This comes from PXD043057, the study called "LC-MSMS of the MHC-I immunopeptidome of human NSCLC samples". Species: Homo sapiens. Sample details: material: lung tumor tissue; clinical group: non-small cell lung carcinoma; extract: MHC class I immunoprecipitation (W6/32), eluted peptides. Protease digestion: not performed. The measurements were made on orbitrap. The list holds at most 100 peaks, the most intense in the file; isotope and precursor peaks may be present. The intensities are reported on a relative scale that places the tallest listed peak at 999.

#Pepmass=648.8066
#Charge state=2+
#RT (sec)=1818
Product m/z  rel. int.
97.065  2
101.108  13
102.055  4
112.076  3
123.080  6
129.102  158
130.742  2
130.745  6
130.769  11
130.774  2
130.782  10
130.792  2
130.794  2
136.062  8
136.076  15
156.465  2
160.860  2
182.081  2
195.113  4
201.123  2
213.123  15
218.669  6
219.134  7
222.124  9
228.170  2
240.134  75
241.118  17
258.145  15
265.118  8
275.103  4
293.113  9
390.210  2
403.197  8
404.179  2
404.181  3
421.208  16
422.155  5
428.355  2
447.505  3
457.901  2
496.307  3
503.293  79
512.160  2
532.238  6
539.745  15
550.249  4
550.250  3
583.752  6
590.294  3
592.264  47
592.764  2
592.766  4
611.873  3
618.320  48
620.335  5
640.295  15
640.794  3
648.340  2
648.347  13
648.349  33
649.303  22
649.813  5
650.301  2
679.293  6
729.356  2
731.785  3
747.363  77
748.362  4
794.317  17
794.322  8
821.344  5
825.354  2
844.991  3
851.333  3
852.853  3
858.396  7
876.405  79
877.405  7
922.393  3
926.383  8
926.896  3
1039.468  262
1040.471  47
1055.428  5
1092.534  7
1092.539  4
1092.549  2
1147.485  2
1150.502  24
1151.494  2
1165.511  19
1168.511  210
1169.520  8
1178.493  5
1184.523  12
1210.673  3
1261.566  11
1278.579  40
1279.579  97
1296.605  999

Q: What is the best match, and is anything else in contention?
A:
1. KEYEEDGARSI: good

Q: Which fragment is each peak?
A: 219.134 y2, 503.293 y5, 618.320 y6, 747.363 y7, 876.405 y8, 1039.468 y9, 1168.511 y10, 258.145 b2, 421.208 b3, 550.250 b4, 679.293 b5, 794.317 b6, 851.333 b7, 539.745 b9^2, 1165.511 b10, 201.123 y2-H2O, 729.356 y7-H2O, 858.396 y8-H2O, 1150.502 y10-H2O, 240.134 b2-H2O, 241.118 b2-NH3, 403.197 b3-H2O, 404.181 b3-NH3, 532.238 b4-H2O, 101.108 a1, 640.295 p-NH3^2, 1296.605 p, 265.118 internal-EY-CO, 275.103 internal-EY-H2O, 293.113 internal-EY, 422.155 internal-EYE, 102.055 immonium E, 136.076 immonium Y, 640.794 p-NH3^2 isotope, 748.362 y7 isotope, 877.405 y8 isotope, 1040.471 y9 isotope, 1169.520 y10 isotope

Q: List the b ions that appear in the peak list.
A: b2, b3, b4, b5, b6, b7, b9 and b10.

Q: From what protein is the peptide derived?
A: Alpha-centractin (ACTR1A, P61163), residues 361 to 371.

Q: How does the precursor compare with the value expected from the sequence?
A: The m/z should be 648.8070 in theory, so the error is -0.5 ppm.

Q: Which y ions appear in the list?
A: y2, y5, y6, y7, y8, y9 and y10.